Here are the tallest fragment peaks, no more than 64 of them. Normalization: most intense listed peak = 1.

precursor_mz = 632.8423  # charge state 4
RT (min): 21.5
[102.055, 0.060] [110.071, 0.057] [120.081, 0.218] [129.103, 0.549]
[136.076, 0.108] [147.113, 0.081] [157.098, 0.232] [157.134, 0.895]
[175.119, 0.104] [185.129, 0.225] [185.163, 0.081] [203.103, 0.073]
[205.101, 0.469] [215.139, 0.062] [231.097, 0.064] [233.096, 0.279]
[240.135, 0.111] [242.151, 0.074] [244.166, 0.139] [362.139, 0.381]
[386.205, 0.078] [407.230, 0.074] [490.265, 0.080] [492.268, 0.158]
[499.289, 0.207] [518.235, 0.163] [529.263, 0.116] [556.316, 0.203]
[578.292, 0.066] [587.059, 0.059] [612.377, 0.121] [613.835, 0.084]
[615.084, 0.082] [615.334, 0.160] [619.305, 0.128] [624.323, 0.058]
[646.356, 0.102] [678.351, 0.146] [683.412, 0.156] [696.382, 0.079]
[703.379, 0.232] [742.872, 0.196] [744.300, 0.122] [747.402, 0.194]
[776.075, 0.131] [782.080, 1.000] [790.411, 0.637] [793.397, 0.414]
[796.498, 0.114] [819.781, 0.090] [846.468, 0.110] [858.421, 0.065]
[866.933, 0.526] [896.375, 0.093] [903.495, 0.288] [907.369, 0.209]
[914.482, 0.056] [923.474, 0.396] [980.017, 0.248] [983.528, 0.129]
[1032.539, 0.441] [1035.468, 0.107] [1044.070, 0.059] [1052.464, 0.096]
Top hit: ALGAEKIIFTEEDKHVKESVER
Reliability: 99%
Competing matches: n/a
Elemental formula: C111H182N30O37 | Monoisotopic mass: 2527.3282 Da | Precursor mass error: +4.7 ppm | Explained intensity: 55% | Backbone bonds with an ion: 18 of 21 | Taxon: Methanococcus maripaludis | Measured neutral mass: 2527.340 Da | Stretches of unproven order: A4-E5, S19-E21
Peaks accounted for:
  102.055 imm(E)
  110.071 imm(H)
  120.081 imm(F)
  157.134 a2
  175.119 y1
  185.129 b2
  203.103 internal TE-CO
  231.097 internal TE
  242.151 b3
  386.205 y3-NH3
  490.265 y4
  492.268 y8^2+
  529.263 y13^3+
  556.316 y9^2+
  578.292 y14^3+
  613.835 y10^2+
  615.084 y21^4+
  615.334 y21^4+ iso1
  619.305 y5
  678.351 y11^2+
  683.412 b7
  696.382 y17^3+
  742.872 y12^2+
  747.402 y6
  782.080 y20^3+
  793.397 y13^2+
  796.498 b8
  819.781 y21^3+
  846.468 y7
  858.421 y14-NH3^2+
  866.933 y14^2+
  923.474 y15^2+
  980.017 y16^2+
  983.528 y8
  1044.070 y17^2+

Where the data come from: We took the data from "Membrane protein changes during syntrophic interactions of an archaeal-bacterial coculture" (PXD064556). The study covers Nitratidesulfovibrio vulgaris str. Hildenborough and Methanococcus maripaludis S2. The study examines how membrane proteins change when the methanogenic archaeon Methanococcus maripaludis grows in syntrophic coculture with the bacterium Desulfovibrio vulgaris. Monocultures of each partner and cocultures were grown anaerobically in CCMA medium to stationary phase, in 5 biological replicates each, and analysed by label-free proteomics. Sample details: treatment: monoculture; material: whole cells; medium: CCMA medium, anaerobic, 37 °C; time: stationary phase. Proteins were digested with trypsin. Run on Orbitrap Exploris 480, fragmented with HCD.